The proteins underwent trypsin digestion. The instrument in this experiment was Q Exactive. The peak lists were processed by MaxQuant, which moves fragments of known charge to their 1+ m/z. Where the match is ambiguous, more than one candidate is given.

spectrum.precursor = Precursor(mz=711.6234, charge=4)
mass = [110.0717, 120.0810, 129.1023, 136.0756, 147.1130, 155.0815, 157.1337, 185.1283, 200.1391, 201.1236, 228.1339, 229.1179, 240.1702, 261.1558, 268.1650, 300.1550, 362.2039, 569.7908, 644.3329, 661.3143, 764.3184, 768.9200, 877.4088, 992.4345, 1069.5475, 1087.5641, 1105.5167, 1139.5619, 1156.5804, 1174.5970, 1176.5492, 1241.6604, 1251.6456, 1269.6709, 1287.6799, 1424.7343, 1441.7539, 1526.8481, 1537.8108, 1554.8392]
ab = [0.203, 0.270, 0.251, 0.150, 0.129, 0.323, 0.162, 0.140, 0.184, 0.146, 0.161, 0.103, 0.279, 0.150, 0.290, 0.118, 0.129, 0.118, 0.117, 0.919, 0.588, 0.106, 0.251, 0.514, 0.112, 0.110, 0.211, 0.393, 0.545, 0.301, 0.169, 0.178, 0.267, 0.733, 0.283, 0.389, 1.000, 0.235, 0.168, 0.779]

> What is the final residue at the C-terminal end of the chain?
K = lysine.

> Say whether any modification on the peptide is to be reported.
No reportable modification.

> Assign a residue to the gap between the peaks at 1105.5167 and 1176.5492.
For a gap of 71.0325, the match is alanine (A), with residue mass 71.0371.

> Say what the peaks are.
147.1130: y1+ +K
261.1558: y2+ +N
362.2039: y3+ +T
661.3143: y6+ +PSD
764.3184: y7+ +C
877.4088: y8+ +L
992.4345: y9+ +D
1105.5167: y10+ +L
1176.5492: y11+ +A
228.1339: b2+ +QV
1087.5641: b11+
1174.5970: b12+ +S
1287.6799: b13+ +I
1441.7539: b15+ +PG
1554.8392: b16+ +I
129.1023: y1-H2O+
1069.5475: b11-H2O+
1156.5804: b12-H2O+
1269.6709: b13-H2O+
1424.7343: b15-NH3+
1537.8108: b16-NH3+
768.9200: b16-H2O++
200.1391: a2+
1526.8481: a16+
155.0815: int. PG
157.1337: int. LA-CO
185.1283: int. LA
201.1236: int. SI
229.1179: int. LD
268.1650: int. IPG
300.1550: int. ALD
110.0717: imm H

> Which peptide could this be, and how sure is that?
QVASHVGLHSASIPGILALDLCPSDTNK (very high)

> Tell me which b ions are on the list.
b2, b11, b12, b13, b15 and b16.

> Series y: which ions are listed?
y1, y2, y3, y6, y7, y8, y9, y10 and y11.